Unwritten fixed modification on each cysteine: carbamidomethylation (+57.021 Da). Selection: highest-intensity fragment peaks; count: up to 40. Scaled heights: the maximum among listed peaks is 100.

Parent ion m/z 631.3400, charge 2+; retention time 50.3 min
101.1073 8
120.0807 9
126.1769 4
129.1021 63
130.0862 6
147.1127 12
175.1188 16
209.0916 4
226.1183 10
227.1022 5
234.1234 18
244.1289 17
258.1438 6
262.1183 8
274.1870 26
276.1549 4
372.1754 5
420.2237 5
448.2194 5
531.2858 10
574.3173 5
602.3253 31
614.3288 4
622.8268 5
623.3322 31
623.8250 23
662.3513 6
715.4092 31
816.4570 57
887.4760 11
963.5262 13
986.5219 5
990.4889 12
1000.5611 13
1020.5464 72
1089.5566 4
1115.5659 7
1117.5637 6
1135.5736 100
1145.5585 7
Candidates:
#1 NFINRPMLEK | 99%
Formula: C56H92N16O15S | Theoretical neutral mass: 1260.6649 Da | Mass error: +0.5 ppm | Matched intensity: 26% | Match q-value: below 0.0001 | Protein: Aminomethyltransferase (gcvT, A0A6N2WRB9) | Neutral mass: 1260.665 Da
Fragment assignments: {"imm K": 101.1073, "imm F": 120.0807, "y1-H2O": 129.1021, "y1-NH3": 130.0862, "y1": 147.1127, "a2": 234.1234, "y2-H2O": 258.1438, "b2": 262.1183, "y2": 276.1549, "y9 2+": 574.3173, "p-NH3 2+": 622.8268, "y7": 887.4760, "b8": 986.5219, "y8": 1000.5611, "b9": 1115.5659}
Likely interfering peptide: KDGFTLAQEVR/2 at m/z 632.34, with y1 175.1188, b2 244.1289, y2 274.1870, b4 448.2194, y4 531.2858, y5 602.3253, b6 662.3513, y6 715.4092, y7 816.4570, y8 963.5262, b9 990.4889, y9 1020.5464, b10 1089.5566, y10 1135.5736

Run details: The protein sample was treated with trypsin for digestion. Fragmentation was carried out by HCD, with Orbitrap Exploris 480 as the instrument.